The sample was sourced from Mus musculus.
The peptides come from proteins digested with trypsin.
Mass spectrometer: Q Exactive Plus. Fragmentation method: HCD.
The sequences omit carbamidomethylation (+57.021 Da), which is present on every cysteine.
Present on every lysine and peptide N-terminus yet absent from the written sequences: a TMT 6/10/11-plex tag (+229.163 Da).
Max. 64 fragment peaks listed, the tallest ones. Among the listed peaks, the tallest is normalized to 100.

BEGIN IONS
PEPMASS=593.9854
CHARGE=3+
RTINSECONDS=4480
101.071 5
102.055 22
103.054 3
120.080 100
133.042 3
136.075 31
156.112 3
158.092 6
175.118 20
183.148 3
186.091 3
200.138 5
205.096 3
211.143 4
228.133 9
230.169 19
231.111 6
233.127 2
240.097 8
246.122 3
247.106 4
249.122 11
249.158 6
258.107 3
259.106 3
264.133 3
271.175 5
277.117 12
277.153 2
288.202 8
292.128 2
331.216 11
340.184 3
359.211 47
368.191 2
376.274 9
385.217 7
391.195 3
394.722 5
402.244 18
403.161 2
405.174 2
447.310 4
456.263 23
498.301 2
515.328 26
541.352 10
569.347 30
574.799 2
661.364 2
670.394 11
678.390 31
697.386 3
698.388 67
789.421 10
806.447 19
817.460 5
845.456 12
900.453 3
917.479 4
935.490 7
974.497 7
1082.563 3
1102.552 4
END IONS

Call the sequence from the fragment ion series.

The precursor has m/z 593.9854 and charge 3+, which gives a neutral mass of 1778.934 Da.

y fragments, read from the C-terminus, starting with one water and one proton (19.018):
y1 175.118: +156.100 = R
y2 288.202: +113.084 = L/I
y3 402.244: +114.042 = N
y4 515.328: +113.084 = L/I
y5 678.390: +163.062 = Y
y6 806.447: +128.057 = Q
y7 935.490: +129.043 = E
y8 1082.563: +147.073 = F
Step from the final y ion to the whole peptide (MH+): 697.38 = a gap that this step does not resolve

Series: b; read from: N-terminus; start: a proton (1.007):
b1 359.211: +358.204 = E with the terminal +229.16
b2 456.263: +97.052 = P
b3 569.347: +113.084 = L/I
b4 698.388: +129.041 = E
b5 845.456: +147.068 = F
b6 974.497: +129.041 = E
b7 1102.552: +128.055 = Q

The peptide in the match is EPLEFEQYLNLR, at 1778.941 Da by calculation. Telling L from I takes more than these masses.

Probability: 0.99
Annotation:
101.071 → Imm-Q
102.055 → Imm-E
120.080 → Imm-F
136.075 → Imm-Y
158.092 → y1-NH3
175.118 → y1
183.148 → int(PL-CO)
200.138 → int(LN-CO)
211.143 → int(PL)
228.133 → int(LN)
230.169 → intact tag
240.097 → int(EQ-H2O)
249.122 → int(EF-CO)
249.158 → int(YL-CO)
258.107 → int(EQ)
259.106 → int(EF-H2O)
264.133 → int(QY-CO)
271.175 → y2-NH3
277.117 → int(EF)
277.153 → int(YL)
288.202 → y2
292.128 → int(QY)
331.216 → a1
340.184 → int(PLE)
359.211 → b1
385.217 → y3-NH3
391.195 → int(YLN)
402.244 → y3
405.174 → int(FEQ)
456.263 → b2
498.301 → y4-NH3
515.328 → y4
541.352 → a3
569.347 → b3
661.364 → y5-NH3
670.394 → a4
678.390 → y5
698.388 → b4
789.421 → y6-NH3
806.447 → y6
817.460 → a5
845.456 → b5
917.479 → y7-H2O
935.490 → y7
974.497 → b6
1082.563 → y8
1102.552 → b7